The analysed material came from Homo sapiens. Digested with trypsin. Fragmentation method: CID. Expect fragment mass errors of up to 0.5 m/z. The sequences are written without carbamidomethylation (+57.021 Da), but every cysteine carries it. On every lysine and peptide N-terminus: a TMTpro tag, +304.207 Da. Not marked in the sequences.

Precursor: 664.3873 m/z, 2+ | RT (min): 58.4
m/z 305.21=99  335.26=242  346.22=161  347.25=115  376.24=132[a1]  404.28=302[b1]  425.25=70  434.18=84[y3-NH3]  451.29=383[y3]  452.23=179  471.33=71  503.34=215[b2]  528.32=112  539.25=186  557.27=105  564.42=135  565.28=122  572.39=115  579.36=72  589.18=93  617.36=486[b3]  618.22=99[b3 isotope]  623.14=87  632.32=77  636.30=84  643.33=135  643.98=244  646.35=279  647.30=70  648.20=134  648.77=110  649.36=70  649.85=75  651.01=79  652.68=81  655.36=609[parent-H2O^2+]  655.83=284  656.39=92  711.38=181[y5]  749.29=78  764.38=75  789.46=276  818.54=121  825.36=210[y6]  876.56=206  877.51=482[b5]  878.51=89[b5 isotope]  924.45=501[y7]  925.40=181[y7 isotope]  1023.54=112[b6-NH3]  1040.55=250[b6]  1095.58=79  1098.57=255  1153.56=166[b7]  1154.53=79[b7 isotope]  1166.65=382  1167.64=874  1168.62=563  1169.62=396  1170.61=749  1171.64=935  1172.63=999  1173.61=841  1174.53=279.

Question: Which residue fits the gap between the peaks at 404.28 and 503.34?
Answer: Between the peaks lies a gap of 99.06, matching valine (V), for which the residue mass is 99.07.

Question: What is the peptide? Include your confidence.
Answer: VVNPYYLR
How sure: 99%
Other possibilities: none close

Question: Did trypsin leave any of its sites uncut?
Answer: No site was missed.